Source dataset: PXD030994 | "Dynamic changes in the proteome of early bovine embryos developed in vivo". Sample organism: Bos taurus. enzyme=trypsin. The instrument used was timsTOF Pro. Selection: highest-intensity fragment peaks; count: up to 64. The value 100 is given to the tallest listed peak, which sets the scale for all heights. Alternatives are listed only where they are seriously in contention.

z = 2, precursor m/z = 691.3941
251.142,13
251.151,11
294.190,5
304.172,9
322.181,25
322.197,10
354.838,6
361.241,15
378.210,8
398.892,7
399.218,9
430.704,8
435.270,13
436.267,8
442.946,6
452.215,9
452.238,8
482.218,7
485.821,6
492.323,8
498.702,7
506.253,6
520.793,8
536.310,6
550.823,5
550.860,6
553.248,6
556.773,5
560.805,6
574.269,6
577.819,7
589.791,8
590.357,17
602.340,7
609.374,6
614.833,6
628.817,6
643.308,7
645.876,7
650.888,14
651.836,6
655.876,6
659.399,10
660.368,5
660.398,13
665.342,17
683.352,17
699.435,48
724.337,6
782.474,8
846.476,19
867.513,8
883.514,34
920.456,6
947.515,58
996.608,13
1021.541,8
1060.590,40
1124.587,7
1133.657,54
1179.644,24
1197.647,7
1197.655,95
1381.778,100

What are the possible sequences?
AIHLTM(+15.99)PQLTLK
How sure: confident, 99%

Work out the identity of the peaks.
294.190 = a3 | 304.172 = b3-H2O | 322.181 = b3 | 361.241 = y3 | 435.270 = b4 | 536.310 = b5 | 655.876 = y11++ | 665.342 = b6-H2O | 683.352 = b6 | 699.435 = y6 | 782.474 = y7-CH4SO | 846.476 = y7 | 883.514 = y8-CH4SO | 947.515 = y8 | 1021.541 = b9 | 1060.590 = y9 | 1133.657 = y10-CH4SO | 1179.644 = y10-H2O | 1197.655 = y10 | 1381.778 = prec

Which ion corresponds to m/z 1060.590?
Peak m/z 1060.590 -> y9: the last 9 residues (LTMPQLTLK), charge 1+.

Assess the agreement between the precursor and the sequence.
The mass error is -4.5 ppm, as the calculated m/z is 691.3972.

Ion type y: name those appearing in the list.
y3, y6, y7, y8, y9, y10 and y11.

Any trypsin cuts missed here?
No, none.